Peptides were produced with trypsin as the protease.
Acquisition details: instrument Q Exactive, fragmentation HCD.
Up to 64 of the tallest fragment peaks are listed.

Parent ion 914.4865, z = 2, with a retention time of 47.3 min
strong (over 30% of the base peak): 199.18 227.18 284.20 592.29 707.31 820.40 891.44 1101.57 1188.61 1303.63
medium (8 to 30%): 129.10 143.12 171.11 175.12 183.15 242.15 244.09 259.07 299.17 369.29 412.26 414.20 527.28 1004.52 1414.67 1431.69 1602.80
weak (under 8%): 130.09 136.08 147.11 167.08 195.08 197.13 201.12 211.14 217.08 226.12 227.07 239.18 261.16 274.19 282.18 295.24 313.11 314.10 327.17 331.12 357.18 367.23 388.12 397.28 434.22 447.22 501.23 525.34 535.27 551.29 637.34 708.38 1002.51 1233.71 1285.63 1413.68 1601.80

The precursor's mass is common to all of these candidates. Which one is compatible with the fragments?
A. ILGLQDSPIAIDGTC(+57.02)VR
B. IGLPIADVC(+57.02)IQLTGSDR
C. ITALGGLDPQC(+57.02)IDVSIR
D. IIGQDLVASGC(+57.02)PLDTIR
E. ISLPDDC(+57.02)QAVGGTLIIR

Best fit: A

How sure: firm
Assignments: 1101.57: y10; 592.29: y5; 284.20: b3; 1188.61: y11; 1303.63: y12; 891.44: y8; 199.18: a2; 227.18: b2; 707.31: y6; 820.40: y7; 369.29: a4; 1431.69: y13; 244.09: internal QD; 175.12: y1; 299.17: internal GLQ; 412.26: internal LGLQ; 171.11: internal LG; 143.12: internal LG-CO; 1414.67: y13-NH3; 183.15: internal PI-CO; 1004.52: y9; 242.15: internal LQ; 414.20: internal GLQD; 1602.80: y15 iso1; 282.18: internal PIA; 331.12: internal QDS; 397.28: b4; 357.18: internal LQD; 1601.80: y15; 434.22: y3; 211.14: internal PI; 551.29: y10(2+); 1413.68: y13-H2O; 535.27: y4; 274.19: y2; 1285.63: y12-H2O; 525.34: b5; 313.11: internal QDS-H2O